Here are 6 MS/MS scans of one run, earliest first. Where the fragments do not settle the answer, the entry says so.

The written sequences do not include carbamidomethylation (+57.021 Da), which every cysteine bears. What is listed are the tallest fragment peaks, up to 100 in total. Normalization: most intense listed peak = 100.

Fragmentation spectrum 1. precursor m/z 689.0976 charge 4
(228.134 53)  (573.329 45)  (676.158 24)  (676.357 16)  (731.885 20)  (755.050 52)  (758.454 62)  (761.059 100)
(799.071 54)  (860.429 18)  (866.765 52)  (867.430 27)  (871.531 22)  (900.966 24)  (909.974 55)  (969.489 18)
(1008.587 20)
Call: GVAM[Oxidation]NPVEHPFGGGNHQHIGKPSTIR
Reliability: 0.60
Other contenders: other (prob. 0.40)
Peaks accounted for: b3+ at 228.13 | y5+ at 573.33 | y7+ at 758.45 | b25+++ at 860.43 | y8+ at 871.53 | y9+ at 1008.59

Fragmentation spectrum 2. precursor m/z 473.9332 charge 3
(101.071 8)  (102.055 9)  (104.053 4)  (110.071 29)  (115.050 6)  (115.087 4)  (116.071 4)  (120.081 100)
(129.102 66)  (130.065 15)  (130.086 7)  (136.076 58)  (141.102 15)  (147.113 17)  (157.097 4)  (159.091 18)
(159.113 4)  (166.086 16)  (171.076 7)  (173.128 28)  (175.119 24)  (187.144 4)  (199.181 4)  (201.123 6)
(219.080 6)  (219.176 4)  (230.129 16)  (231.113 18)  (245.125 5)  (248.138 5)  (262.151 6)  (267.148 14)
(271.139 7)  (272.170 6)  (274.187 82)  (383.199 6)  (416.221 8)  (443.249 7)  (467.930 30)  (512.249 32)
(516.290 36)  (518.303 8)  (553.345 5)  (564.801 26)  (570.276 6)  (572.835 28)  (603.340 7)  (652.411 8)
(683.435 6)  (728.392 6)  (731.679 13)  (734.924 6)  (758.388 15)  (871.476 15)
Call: QFLFRPK[GG]DVR
Reliability: 0.70
Other contenders: other (prob. 0.30)
Peaks accounted for: a1+ at 101.07 | F immonium at 120.08 | y1+ at 175.12 | a2+ at 248.14 | y2+ at 274.19 | precursor-H2O+++ at 467.93 | b7++ at 516.29 | b8-H2O++ at 564.80 | y8++ at 572.84 | y5+ at 728.39

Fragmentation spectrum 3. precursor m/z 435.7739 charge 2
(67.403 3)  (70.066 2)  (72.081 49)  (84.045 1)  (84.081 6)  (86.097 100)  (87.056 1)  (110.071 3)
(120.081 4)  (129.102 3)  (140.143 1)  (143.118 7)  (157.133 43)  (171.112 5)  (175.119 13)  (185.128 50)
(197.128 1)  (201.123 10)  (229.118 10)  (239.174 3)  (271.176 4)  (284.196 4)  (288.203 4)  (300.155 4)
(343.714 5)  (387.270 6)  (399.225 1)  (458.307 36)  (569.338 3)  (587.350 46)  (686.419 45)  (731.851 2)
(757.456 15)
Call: LAVEAVLR
Reliability: 0.98
Other contenders: none in contention
Chemical formula: C39H71N11O11
Theoretical neutral mass: 869.5335 Da
Cleavages seen: 7 of 7
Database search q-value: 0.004
Protein: T-complex protein 1 subunit beta (Cct2, P80314)
Protein positions: 182-189
Peaks accounted for: V immonium at 72.08 | E-H2O immonium at 84.05 | L/I immonium at 86.10 | int. AV-CO at 143.12 | a2+ at 157.13 | int. AV at 171.11 | y1+ at 175.12 | b2+ at 185.13 | int. VE-CO at 201.12 | int. VE at 229.12 | y2-NH3+ at 271.18 | b3+ at 284.20 | y2+ at 288.20 | int. AVE at 300.16 | y6++ at 343.71 | y3+ at 387.27 | int. VEAV at 399.23 | y4+ at 458.31 | y5-H2O+ at 569.34 | y5+ at 587.35 | y6+ at 686.42 | y7+ at 757.46

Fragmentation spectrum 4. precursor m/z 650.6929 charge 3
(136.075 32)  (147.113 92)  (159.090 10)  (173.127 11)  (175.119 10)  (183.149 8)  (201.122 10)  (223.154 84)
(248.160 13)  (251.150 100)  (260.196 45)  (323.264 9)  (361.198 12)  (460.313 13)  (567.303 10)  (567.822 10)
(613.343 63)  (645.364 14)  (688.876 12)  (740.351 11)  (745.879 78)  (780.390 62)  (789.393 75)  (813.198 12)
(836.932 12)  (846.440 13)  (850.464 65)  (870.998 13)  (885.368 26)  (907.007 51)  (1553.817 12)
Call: HLQLAIRGDEELDSLIK
Reliability: 0.90
Other contenders: none in contention
Chemical formula: C85H144N24O28
Theoretical neutral mass: 1949.0582 Da
Cleavages seen: 7 of 16
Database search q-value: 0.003
Peaks accounted for: y1+ at 147.11 | int. SL-CO at 173.13 | int. SL at 201.12 | a2+ at 223.15 | b2+ at 251.15 | y2+ at 260.20 | b3-H2O+ at 361.20 | y4+ at 460.31 | b10++ at 567.30 | b13++ at 745.88 | b14-H2O++ at 780.39 | b14++ at 789.39 | b15-H2O++ at 836.93 | y15++ at 850.46 | y16++ at 907.01

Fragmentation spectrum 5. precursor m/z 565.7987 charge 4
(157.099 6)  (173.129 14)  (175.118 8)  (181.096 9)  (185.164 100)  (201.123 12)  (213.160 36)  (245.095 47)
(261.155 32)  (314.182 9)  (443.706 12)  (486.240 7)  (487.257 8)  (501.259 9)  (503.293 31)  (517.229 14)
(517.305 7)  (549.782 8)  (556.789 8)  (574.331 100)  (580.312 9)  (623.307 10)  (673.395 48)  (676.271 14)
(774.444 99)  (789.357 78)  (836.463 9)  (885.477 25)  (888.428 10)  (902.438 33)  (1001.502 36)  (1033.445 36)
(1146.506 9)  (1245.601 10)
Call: VLDFEHFLPM[Oxidation]LQTVAK[GG]NK
Reliability: 0.99
Other contenders: none in contention
Chemical formula: C103H162N26O29S
Theoretical neutral mass: 2259.1722 Da
Cleavages seen: 10 of 17
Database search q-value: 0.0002
Protein: Myosin light polypeptide 6 (Myl6, Q60605)
Protein positions: 64-81
Peaks accounted for: int. TV-CO at 173.13 | a2+ at 185.16 | int. TV at 201.12 | b2+ at 213.16 | int. PM[Oxidation] at 245.10 | y2+ at 261.16 | int. AK[GG] at 314.18 | int. PM[Oxidation]LQ at 486.24 | b8++ at 501.26 | y3+ at 503.29 | b9++ at 549.78 | y4+ at 574.33 | b10++ at 623.31 | y5+ at 673.40 | y6+ at 774.44 | y7-NH3+ at 885.48 | b7+ at 888.43 | b8+ at 1001.50 | b10+ at 1245.60

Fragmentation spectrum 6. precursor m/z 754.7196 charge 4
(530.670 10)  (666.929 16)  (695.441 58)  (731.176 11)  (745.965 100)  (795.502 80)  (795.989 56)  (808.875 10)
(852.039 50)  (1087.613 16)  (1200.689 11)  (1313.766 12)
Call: VVFLKQLDSGLLLVTGPLVINRVPLRR
Reliability: 0.90
Other contenders: none in contention
Chemical formula: C140H243N39O34
Theoretical neutral mass: 3014.8485 Da
Cleavages seen: 7 of 26
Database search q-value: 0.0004
Protein: Large ribosomal subunit protein eL6 (Rpl6, P47911)
Protein positions: 170-196
Peaks accounted for: y14+++ at 530.67 | y11++ at 666.93 | y12++ at 695.44 | y13++ at 745.97 | y14++ at 795.50 | y15++ at 852.04 | b10+ at 1087.61 | b11+ at 1200.69 | b12+ at 1313.77

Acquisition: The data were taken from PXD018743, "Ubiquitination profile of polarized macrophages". The sample was sourced from Mus musculus. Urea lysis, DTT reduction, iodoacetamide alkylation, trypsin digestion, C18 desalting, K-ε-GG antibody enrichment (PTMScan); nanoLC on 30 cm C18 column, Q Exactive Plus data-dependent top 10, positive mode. Conditions of this sample: material: macrophages; treatment: lipopolysaccharide; extract: K-ε-GG ubiquitin remnant peptide enrichment. Proteolysis was carried out with trypsin. Fragmentation = HCD.